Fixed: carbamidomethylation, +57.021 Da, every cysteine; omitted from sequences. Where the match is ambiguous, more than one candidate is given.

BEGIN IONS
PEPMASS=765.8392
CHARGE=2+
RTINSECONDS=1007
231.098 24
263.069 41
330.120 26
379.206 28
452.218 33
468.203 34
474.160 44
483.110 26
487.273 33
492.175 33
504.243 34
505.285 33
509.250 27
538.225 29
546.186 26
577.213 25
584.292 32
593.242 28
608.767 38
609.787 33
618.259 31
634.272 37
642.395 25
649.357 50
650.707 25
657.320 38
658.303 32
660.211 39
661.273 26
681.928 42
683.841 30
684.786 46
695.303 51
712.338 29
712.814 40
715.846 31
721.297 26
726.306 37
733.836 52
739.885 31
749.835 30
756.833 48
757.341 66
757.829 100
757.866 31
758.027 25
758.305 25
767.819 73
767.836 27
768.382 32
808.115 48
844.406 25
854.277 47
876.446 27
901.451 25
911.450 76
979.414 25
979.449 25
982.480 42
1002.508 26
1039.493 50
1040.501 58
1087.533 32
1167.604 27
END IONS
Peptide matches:
1) M[Oxidation]DTQGAFDSQSTVK - 85%
Calculated mass: 1529.6668 Da
Precursor mass error: -1.9 ppm
Cleavages seen: 6 of 13
Protein match: Atlastin-3 (ATL3, Q6DD88)
Location: 141-154
Neutral mass: 1529.664 Da
Peptide ends: one end was not made by the enzyme
Residues whose order the peaks leave open: M1-D2, F7-D8, S9-K14
Interpreted peaks: y8 = 911.450 | parent-NH3++ = 757.341 | y10 isotope = 1040.501 | parent-CH4SO++ = 733.836 | y6 = 649.357 | y10 = 1039.493 | parent-H2O++ = 756.833 | b4-H2O = 474.160 | y9 = 982.480 | b2 = 263.069 | b4 = 492.175 | y11++ = 584.292

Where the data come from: The biological material was derived from Homo sapiens. Sample conditions: material: esophagogastric junction tissue. The digesting enzyme was trypsin. Mass spectrometer used: autoflex.